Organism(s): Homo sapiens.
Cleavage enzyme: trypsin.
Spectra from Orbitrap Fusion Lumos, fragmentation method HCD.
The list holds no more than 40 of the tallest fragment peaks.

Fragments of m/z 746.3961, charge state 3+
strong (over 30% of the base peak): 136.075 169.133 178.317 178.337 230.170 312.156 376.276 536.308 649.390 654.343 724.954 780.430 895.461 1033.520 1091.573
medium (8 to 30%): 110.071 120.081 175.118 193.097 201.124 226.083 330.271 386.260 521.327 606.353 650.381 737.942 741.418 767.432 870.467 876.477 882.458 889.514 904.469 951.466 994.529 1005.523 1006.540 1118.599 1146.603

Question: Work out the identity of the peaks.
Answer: 376.28 = y1, 536.31 = y2, 649.39 = y3, 780.43 = y4, 895.46 = y5, 994.53 = y6, 1091.57 = y7, 521.33 = b2, 741.42 = b4, 904.47 = b5, 1033.52 = b6, 1146.60 = b7, 876.48 = a5, 1005.52 = a6, 312.16 = int. PVD, 136.08 = imm Y, 230.17 = cleaved tag

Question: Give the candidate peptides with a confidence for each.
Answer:
  YK[+229.1629]YGYEIPVDMLC[+57.0215]K[+229.1629] (99%)